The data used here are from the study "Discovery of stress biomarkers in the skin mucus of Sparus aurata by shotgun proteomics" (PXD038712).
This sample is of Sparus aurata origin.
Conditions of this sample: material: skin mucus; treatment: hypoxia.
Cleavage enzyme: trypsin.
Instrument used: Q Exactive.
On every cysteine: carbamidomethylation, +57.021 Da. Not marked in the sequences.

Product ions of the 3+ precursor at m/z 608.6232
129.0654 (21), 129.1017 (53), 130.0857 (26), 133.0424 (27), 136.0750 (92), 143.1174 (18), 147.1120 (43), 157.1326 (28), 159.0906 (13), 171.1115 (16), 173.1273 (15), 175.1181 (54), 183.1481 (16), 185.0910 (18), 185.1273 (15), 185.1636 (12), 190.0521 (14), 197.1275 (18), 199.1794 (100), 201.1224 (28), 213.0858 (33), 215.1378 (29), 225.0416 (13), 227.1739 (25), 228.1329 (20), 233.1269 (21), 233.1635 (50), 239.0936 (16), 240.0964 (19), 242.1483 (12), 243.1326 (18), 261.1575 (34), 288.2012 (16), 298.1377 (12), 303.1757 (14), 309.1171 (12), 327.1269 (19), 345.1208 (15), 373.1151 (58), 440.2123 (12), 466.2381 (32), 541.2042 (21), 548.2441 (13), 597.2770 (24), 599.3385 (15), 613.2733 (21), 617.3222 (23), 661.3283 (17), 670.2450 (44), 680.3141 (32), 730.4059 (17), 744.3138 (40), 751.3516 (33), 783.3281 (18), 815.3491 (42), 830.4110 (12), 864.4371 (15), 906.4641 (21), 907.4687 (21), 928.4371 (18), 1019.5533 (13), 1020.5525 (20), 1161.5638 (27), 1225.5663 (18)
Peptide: LIPDCPAELAMM[Oxidation]YQR
Est. probability: 0.60
Close rivals: LIPDCPAELAM[Oxidation]MYQR - 0.35
The doubt is over which residue is modified.
Labelled peaks (top candidate): y1 (175.12), y2 (303.18), y3 (466.24), y4 (613.27), y5 (744.31), y6 (815.35), y7 (928.44), y10 (1225.57), b2 (227.17), y5-64 (680.31), y6-64 (751.35), y7-64 (864.44), y10-64 (1161.56), a2 (199.18), int(PAE) (298.14), int(PDC) (373.12), int(PDCPA) (541.20), int(PDCPAE) (670.25), imm(C(cam)) (133.04), imm(Y) (136.08)